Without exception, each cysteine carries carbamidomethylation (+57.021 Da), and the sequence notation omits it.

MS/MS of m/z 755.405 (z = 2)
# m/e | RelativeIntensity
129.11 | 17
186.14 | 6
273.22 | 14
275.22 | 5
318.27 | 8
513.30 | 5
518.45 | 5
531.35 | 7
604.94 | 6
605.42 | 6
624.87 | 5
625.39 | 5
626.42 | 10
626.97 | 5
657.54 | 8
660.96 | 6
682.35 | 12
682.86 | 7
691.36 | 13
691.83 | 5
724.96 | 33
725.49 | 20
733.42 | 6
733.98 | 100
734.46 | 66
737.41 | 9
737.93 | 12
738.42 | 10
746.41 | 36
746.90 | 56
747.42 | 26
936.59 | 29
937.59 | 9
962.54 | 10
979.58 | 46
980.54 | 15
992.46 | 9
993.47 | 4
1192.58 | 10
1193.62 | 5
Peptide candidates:
1) EESGKPGAHVTVK(carb)K (40%)
Measured neutral mass: 1508.795 Da
Peak assignments: y9 = 979.58; prec-18(2+) = 746.41; y1-18 = 129.11; y9 isotope = 980.54; y13(2+) = 691.36; b8-18 = 738.42; b12 = 1192.58; y12(2+) = 626.42; y9-17 = 962.54; y6-17 = 737.41; b10 = 992.46; y2 = 318.27; b5 = 531.35; y4 = 518.45; b12 isotope = 1193.62; b5-18 = 513.30; b10 isotope = 993.47

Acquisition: The sample originates from Homo sapiens. Digestion was done with trypsin. The instrument was Orbitrap Fusion Lumos, and the fragmentation method was HCD. Fragments were measured at unit resolution, so match them within 0.5 m/z.